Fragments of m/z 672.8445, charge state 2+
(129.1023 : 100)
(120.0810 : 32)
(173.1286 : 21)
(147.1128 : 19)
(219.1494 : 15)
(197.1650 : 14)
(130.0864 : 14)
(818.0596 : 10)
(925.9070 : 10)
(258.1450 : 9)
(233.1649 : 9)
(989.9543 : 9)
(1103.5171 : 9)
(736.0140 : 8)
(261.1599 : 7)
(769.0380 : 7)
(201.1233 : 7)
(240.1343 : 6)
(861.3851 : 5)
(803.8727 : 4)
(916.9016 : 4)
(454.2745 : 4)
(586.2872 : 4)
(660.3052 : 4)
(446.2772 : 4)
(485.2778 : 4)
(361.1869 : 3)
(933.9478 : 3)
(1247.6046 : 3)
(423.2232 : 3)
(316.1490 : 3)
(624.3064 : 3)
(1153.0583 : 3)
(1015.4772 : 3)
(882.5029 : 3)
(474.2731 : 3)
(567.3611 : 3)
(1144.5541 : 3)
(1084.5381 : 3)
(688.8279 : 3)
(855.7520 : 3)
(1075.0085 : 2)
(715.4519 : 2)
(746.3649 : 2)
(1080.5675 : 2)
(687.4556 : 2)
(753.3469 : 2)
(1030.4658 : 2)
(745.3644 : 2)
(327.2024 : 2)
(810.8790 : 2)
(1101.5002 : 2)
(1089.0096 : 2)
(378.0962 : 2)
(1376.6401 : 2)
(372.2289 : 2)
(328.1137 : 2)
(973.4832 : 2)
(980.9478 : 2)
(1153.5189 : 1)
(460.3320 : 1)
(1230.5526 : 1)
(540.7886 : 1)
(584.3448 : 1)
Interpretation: SLDM(ox)DSIIAEVK(+8) (confidence 55%) / other (confidence 45%)
Measured neutral mass: 1343.674 Da
Peak identities: 173.1286 -> a2; 201.1233 -> b2; 454.2745 -> y4; 316.1490 -> b3; 882.5029 -> y8; 567.3611 -> y5; 1144.5541 -> y10; 1080.5675 -> y10-CH4SO

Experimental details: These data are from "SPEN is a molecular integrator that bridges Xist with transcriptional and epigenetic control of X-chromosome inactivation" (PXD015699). Material from Mus musculus was analysed. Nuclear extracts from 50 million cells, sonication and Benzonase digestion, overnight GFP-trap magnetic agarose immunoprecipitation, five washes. The sample: material: nuclear extract; extract: GFP-trap immunoprecipitate. Proteolysis was carried out with trypsin. Instrument: Q Exactive HF-X (fragmentation by HCD).